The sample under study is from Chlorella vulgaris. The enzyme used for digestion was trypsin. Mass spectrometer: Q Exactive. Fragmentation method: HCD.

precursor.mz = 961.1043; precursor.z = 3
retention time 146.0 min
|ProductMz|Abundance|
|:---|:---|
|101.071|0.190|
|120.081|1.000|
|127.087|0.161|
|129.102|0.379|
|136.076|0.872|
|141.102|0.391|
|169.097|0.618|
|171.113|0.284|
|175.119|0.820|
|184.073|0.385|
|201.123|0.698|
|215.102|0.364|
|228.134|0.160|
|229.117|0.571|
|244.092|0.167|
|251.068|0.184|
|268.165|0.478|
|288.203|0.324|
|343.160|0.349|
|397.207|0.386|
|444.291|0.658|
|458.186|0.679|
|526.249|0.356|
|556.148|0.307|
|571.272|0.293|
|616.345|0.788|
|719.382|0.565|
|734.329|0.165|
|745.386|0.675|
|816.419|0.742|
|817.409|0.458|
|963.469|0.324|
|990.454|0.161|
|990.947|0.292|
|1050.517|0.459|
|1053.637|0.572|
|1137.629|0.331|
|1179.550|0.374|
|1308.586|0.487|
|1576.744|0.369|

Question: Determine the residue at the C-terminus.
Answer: Arginine, i.e. R.

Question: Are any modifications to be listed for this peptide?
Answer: The answer is no.

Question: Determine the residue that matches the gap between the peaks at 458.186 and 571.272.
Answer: The peaks are 113.086 apart, matching leucine or isoleucine (L/I) with residue mass 113.084.

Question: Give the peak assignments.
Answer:
175.119	y1 +R
288.203	y2 +L
444.291	y4 +GV
616.345	y6 +GD
745.386	y7 +E
816.419	y8 +A
1050.517	y10 +SF
1179.550	y11 +E
1308.586	y12 +E
229.117	b2 +DI
343.160	b3 +N
458.186	b4 +D
571.272	b5 +L
734.329	b6 +Y
201.123	a2
141.102	int. AP-CO
169.097	int. AP
171.113	int. AV
228.134	int. IN
268.165	int. PAV
397.207	int. PAVE
526.249	int. PAVEE
101.071	immonium Q
120.081	immonium F
136.076	immonium Y

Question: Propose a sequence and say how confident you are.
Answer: DINDLYEDEQAPAVEESFAEGDGVLR [firm]

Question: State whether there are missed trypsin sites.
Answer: It has none.

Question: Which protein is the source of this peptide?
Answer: Uncharacterized protein (D9Q98_002731, A0A9D4TU09), residues 379 to 404.